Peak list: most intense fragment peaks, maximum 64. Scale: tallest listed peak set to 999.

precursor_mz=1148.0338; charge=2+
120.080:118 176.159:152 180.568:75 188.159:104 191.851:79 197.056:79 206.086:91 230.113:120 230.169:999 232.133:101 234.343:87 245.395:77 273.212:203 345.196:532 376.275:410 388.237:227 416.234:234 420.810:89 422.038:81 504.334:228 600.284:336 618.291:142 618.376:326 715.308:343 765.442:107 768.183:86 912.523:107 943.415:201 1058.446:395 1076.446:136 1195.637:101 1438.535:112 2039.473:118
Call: [TMT6plex]-DAS[Phospho]DDLDDLNFFNQK[TMT6plex]
ID confidence: 0.99
Lower-ranked matches: none close
Chemical formula: C91[13C]8H150N21[15N]2O37P
Precursor mass error: +0.9 ppm
Cleavages seen: 6 of 14
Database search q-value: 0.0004
From protein: Eukaryotic translation initiation factor 2 subunit 2 (EIF2S2, P20042)
Residues: 65-79
Taxon: Homo sapiens
Order not shown by the fragments: S3-F11
Matched peaks: 230.169 [whole tag]; 345.196 [b1+]; 376.275 [y1+]; 1058.446 [b8-H3PO4+]; 715.308 [b5-H3PO4+]; 600.284 [b4-H3PO4+]; 618.376 [y3+]; 416.234 [b2+]; 504.334 [y2+]; 388.237 [a2+]; 943.415 [b7-H3PO4+]; 120.080 [imm. F]; 765.442 [y4+]

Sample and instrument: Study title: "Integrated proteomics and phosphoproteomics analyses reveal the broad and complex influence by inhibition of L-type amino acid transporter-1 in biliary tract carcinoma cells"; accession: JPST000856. The sample analysed here came from Homo sapiens. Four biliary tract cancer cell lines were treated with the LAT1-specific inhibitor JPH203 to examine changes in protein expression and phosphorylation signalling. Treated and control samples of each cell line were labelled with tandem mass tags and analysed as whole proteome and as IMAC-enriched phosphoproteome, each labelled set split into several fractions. The sample: strain: KKU-100; material: biliary tract cancer cells; extract: IMAC phosphopeptide enrichment. The proteins underwent trypsin digestion. What were the spectra measured on? Q Exactive.